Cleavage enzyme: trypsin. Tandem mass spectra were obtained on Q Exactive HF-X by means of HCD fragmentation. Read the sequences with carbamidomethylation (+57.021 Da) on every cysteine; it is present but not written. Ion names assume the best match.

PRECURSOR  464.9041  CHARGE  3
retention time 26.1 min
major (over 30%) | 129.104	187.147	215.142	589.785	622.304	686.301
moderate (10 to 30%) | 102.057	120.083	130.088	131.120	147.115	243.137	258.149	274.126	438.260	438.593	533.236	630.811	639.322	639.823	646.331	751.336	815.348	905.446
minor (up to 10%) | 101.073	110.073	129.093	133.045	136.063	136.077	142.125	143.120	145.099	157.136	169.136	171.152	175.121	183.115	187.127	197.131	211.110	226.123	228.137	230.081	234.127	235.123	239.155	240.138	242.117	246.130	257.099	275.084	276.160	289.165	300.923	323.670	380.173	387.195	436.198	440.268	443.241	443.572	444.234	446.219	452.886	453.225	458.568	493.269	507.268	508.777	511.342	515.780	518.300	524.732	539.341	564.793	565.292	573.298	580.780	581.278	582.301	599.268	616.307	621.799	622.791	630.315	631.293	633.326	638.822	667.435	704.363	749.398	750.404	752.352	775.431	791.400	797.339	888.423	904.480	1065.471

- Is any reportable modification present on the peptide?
  None.

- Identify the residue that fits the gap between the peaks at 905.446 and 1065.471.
  A residue mass of 160.031, that of cysteine (C) with carbamidomethylation, matches the observed gap of 160.025.

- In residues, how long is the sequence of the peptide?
  Residues: 12.

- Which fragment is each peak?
  147.115 (y1) | 276.160 (y2) | 518.300 (y4) | 633.326 (y5) | 704.363 (y6) | 791.400 (y7) | 905.446 (y8) | 453.225 (y8++) | 1065.471 (y9) | 533.236 (y9++) | 589.785 (y10++) | 646.331 (y11++) | 215.142 (b2) | 129.104 (y1-H2O) | 130.088 (y1-NH3) | 258.149 (y2-H2O) | 616.307 (y5-NH3) | 387.195 (y7-H2O++) | 888.423 (y8-NH3) | 524.732 (y9-NH3++) | 580.780 (y10-H2O++) | 581.278 (y10-NH3++) | 197.131 (b2-H2O) | 187.147 (a2) | 102.057 (imm. E) | 133.045 (imm. C(cam))

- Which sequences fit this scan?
  TILCNSADNKEK
Match probability: 0.99

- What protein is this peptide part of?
  LacI family transcriptional regulator (CKN69_04535, A0A2R8A402, Carnobacterium divergens), residues 93 to 104 (shared; other genes: 1).

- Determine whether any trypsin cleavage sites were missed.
  Cleavage was missed after K10, for a total of 1.